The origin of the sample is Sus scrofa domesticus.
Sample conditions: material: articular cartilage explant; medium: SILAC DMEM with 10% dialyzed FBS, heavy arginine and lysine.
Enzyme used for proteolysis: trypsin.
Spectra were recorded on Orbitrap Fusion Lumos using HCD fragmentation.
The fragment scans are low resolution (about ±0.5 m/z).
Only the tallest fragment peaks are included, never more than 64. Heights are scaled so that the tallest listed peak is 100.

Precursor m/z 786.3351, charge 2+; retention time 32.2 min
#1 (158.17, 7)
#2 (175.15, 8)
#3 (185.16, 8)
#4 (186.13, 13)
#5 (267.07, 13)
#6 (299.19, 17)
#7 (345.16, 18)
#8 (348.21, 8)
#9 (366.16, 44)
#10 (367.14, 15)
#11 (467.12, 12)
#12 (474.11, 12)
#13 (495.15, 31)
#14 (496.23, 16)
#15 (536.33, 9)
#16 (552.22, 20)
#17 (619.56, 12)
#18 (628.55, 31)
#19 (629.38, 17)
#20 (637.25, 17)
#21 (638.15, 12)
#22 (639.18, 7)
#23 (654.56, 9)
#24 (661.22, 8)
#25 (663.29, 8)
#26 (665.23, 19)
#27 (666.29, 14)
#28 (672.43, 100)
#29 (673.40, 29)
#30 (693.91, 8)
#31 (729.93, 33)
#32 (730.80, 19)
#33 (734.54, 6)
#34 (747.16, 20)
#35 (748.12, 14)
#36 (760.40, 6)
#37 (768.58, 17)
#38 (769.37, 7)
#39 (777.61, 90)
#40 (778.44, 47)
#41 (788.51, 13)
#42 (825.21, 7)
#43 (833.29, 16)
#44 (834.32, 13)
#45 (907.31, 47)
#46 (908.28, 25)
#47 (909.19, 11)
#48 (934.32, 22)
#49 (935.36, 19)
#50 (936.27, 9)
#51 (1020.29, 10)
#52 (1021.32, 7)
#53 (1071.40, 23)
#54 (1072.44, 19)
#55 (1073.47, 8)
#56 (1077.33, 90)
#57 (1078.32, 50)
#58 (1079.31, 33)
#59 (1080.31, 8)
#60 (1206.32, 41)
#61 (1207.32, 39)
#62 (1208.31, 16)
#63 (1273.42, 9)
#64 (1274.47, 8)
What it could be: {"LDHEGIC[+57.0215]C[+57.0215]IEC[+57.0215]R[+10.0083]": "near certain, 99%"}
Mods: carbamidomethylation on C7, carbamidomethylation on C8, carbamidomethylation on C11 and a heavy SILAC label on R12
Formula: C55[13C]6H100N16[15N]4O22S3
Calculated mass: 1570.6566 Da
Precursor mass error: -0.6 ppm
Share of listed intensity explained: 57%
Cleavages seen: 10 of 11
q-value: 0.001
Measured neutral mass: 1570.656 Da
Explained peaks:
#1 (158.17, 7) ?
#2 (175.15, 8) ?
#3 (185.16, 8) y1
#4 (186.13, 13) ?
#5 (267.07, 13) ?
#6 (299.19, 17) ?
#7 (345.16, 18) y2
#8 (348.21, 8) b3-H2O
#9 (366.16, 44) b3
#10 (367.14, 15) b3 13C
#11 (467.12, 12) a4
#12 (474.11, 12) y3
#13 (495.15, 31) b4
#14 (496.23, 16) ?
#15 (536.33, 9) ?
#16 (552.22, 20) b5
#17 (619.56, 12) ?
#18 (628.55, 31) ?
#19 (629.38, 17) ?
#20 (637.25, 17) a6
#21 (638.15, 12) ?
#22 (639.18, 7) ?
#23 (654.56, 9) ?
#24 (661.22, 8) ?
#25 (663.29, 8) y10-H2O++
#26 (665.23, 19) b6
#27 (666.29, 14) ?
#28 (672.43, 100) y10++
#29 (673.40, 29) ?
#30 (693.91, 8) ?
#31 (729.93, 33) y11++
#32 (730.80, 19) ?
#33 (734.54, 6) ?
#34 (747.16, 20) y5
#35 (748.12, 14) ?
#36 (760.40, 6) ?
#37 (768.58, 17) ?
#38 (769.37, 7) ?
#39 (777.61, 90) parent-H2O++
#40 (778.44, 47) ?
#41 (788.51, 13) ?
#42 (825.21, 7) b7
#43 (833.29, 16) ?
#44 (834.32, 13) ?
#45 (907.31, 47) y6
#46 (908.28, 25) y6 13C
#47 (909.19, 11) ?
#48 (934.32, 22) ?
#49 (935.36, 19) ?
#50 (936.27, 9) ?
#51 (1020.29, 10) y7
#52 (1021.32, 7) y7 13C
#53 (1071.40, 23) ?
#54 (1072.44, 19) ?
#55 (1073.47, 8) ?
#56 (1077.33, 90) y8
#57 (1078.32, 50) y8 13C
#58 (1079.31, 33) ?
#59 (1080.31, 8) ?
#60 (1206.32, 41) y9
#61 (1207.32, 39) y9 13C
#62 (1208.31, 16) ?
#63 (1273.42, 9) ?
#64 (1274.47, 8) ?